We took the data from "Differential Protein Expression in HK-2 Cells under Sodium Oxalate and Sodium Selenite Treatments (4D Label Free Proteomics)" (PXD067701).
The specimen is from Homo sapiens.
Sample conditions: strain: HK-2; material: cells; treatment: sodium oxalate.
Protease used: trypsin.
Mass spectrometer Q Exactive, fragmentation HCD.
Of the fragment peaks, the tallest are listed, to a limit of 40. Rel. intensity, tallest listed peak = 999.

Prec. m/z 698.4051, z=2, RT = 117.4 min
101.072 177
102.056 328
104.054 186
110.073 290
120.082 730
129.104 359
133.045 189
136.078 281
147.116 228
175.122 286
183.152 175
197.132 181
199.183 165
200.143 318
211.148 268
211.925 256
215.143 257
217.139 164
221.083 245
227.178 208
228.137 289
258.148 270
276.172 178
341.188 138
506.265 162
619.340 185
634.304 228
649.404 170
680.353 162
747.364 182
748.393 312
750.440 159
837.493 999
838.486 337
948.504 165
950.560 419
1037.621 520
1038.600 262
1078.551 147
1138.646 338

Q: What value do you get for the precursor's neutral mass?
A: From (m/z − 1.00728) × 2 we get 1394.796 Da.

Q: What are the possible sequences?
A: SGLTSISTFLLTR (confidence 0.99)

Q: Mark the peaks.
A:
120.082,Imm-F
175.122,y1+
258.148,b3+
276.172,y2+
341.188,b4-H2O+
649.404,y5+
750.440,y6+
837.493,y7+
950.560,y8+
1037.621,y9+
1138.646,y10+

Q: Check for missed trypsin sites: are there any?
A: Zero missed sites.

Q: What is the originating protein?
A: Dolichyl-diphosphooligosaccharide--protein glycosyltransferase subunit STT3B (STT3B, Q8TCJ2), residues 178 to 190.

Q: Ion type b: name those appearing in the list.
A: b3.